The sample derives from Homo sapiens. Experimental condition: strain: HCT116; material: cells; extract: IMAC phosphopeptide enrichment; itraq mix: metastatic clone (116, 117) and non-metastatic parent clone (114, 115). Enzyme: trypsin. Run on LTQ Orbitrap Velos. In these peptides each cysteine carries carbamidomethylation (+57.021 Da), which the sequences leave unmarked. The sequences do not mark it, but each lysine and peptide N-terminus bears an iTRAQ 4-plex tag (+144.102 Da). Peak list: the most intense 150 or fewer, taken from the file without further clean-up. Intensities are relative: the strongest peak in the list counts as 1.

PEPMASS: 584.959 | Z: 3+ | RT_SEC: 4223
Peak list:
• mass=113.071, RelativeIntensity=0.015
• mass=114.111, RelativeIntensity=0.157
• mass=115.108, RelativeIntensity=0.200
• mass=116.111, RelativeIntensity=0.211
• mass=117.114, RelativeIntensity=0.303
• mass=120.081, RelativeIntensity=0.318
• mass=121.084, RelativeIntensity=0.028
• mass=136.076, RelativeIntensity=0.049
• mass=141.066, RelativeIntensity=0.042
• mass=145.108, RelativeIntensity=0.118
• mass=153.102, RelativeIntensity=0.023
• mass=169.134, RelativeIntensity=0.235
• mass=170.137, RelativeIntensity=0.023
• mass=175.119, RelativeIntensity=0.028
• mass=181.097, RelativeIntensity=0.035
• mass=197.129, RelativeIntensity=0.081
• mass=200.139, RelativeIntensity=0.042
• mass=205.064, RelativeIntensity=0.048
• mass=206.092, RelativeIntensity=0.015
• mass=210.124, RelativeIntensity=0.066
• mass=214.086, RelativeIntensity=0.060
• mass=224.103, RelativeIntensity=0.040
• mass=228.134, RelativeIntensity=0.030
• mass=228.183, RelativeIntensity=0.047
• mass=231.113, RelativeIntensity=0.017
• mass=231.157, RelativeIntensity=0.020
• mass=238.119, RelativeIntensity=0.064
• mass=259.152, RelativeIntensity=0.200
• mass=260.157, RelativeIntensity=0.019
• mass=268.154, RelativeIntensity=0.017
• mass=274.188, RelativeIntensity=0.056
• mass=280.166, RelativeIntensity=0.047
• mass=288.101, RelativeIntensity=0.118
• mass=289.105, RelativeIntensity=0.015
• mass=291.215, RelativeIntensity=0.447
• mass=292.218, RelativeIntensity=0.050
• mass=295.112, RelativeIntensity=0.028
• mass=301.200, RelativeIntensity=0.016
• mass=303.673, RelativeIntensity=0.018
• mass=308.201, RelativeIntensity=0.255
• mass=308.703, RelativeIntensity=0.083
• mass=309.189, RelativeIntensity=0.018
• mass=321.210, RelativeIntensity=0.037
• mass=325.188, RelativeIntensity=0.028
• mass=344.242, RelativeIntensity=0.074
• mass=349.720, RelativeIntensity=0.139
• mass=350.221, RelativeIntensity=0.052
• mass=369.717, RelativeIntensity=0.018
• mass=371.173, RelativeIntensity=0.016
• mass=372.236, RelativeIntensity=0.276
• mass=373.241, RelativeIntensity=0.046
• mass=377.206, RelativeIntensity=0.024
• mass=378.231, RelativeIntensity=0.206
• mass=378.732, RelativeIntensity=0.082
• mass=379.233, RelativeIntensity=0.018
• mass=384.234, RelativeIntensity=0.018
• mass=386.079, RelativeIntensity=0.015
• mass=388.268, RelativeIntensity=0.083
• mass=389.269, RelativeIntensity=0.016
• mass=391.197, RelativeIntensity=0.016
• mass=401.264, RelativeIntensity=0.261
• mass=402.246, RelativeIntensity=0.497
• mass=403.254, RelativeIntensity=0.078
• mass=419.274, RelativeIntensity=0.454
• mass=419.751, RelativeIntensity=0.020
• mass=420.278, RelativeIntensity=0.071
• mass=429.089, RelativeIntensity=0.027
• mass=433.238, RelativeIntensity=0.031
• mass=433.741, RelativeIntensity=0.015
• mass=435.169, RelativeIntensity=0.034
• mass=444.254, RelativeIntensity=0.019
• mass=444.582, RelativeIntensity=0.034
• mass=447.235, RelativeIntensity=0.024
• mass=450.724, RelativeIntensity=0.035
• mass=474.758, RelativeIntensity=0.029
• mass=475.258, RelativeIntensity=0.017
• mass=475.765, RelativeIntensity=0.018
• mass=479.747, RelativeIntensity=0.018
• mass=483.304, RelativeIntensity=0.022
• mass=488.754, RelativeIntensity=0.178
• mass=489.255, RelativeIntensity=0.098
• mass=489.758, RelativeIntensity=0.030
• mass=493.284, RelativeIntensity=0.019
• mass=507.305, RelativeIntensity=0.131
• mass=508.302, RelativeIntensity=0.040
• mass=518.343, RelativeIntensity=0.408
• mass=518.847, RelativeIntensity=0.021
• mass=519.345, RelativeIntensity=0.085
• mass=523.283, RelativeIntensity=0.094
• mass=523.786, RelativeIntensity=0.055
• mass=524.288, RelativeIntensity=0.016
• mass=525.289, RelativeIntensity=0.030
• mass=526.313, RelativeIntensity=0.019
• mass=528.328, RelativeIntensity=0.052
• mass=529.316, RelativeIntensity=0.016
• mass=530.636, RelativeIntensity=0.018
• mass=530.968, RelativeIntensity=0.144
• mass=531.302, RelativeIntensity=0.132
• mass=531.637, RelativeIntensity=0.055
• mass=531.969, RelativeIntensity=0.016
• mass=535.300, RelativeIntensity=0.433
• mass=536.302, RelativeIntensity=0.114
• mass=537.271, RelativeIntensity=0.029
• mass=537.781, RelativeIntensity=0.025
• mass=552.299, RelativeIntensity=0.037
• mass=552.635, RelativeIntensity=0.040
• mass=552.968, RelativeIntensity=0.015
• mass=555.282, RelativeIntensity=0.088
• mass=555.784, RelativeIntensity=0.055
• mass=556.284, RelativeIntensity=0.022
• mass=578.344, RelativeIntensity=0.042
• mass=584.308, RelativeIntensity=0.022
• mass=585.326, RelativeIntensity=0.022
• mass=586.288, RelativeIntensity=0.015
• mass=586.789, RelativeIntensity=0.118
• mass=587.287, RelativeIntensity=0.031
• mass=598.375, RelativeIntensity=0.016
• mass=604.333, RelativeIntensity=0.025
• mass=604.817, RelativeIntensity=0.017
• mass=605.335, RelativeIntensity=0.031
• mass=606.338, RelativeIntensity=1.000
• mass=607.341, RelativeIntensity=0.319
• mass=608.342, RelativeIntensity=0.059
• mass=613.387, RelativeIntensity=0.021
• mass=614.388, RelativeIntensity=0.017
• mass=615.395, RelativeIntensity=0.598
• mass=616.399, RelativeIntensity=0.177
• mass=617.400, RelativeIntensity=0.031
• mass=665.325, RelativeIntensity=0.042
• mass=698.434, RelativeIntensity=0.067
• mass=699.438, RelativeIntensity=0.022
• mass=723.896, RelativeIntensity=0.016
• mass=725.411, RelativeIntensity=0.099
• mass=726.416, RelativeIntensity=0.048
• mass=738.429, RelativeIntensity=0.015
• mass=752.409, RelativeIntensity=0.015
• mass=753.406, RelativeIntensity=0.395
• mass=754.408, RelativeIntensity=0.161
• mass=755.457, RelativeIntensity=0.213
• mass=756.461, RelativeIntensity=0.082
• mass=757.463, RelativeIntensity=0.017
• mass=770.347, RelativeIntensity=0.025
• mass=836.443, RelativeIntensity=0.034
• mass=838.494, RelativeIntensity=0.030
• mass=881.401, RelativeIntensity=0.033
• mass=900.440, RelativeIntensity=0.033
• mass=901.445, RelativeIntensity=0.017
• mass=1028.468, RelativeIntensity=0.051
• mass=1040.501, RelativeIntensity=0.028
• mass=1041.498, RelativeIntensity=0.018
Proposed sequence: NIYAFM(+15.99)GT(+79.97)PVQK - confident, 99%
Formula: C71[13C]6H122N17[15N]2O23PS
Share of listed intensity explained: 76%
Cleavages seen: 10 of 11
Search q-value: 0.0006
Species: Homo sapiens
Observed mass: 1751.855 Da
Identified fragments: 114.11 (tag reporter), 115.11 (tag reporter), 116.11 (tag reporter), 117.11 (tag reporter), 120.08 (F immonium), 121.08 (F immonium M+1), 136.08 (Y immonium), 145.11 (intact tag), 169.13 (int PV-CO), 170.14 (int PV-CO M+1), 197.13 (int PV), 200.14 (int VQ-CO), 205.06 (int M(+15.99)G), 228.13 (int VQ), 231.16 (a1), 259.15 (b1), 260.16 (b1 M+1), 274.19 (y1-NH3), 291.22 (y1), 292.22 (y1 M+1), 295.11 (int FM(+15.99)), 308.20 (y4^2), 308.70 (y4^2 M+1), 325.19 (int PVQ), 344.24 (a2), 349.72 (y5-H3PO4^2), 350.22 (y5-H3PO4^2 M+1), 372.24 (b2), 373.24 (b2 M+1), 378.23 (y6-H3PO4^2), 378.73 (y6-H3PO4^2 M+1), 379.23 (y6-H3PO4^2 M+2), 386.08 (int M(+15.99)GT(+79.97)), 401.26 (y2-H2O), 402.25 (y2-NH3), 419.27 (y2), 420.28 (y2 M+1), 507.31 (a3), 518.34 (y3), 519.35 (y3 M+1), 535.30 (b3), 536.30 (b3 M+1), 552.30 (p-H3PO4^3), 552.64 (p-H3PO4^3 M+1), 552.97 (p-H3PO4^3 M+2), 578.34 (a4), 606.34 (b4), 607.34 (b4 M+1), 608.34 (b4 M+2), 615.40 (y4), 616.40 (y4 M+1), 617.40 (y4 M+2), 698.43 (y5-H3PO4), 699.44 (y5-H3PO4 M+1), 725.41 (a5), 726.42 (a5 M+1), 753.41 (b5), 754.41 (b5 M+1), 755.46 (y6-H3PO4), 756.46 (y6-H3PO4 M+1), 757.46 (y6-H3PO4 M+2), 836.44 (b6-CH4SO), 900.44 (b6), 901.45 (b6 M+1), 1040.50 (b8-H3PO4), 1041.50 (b8-H3PO4 M+1)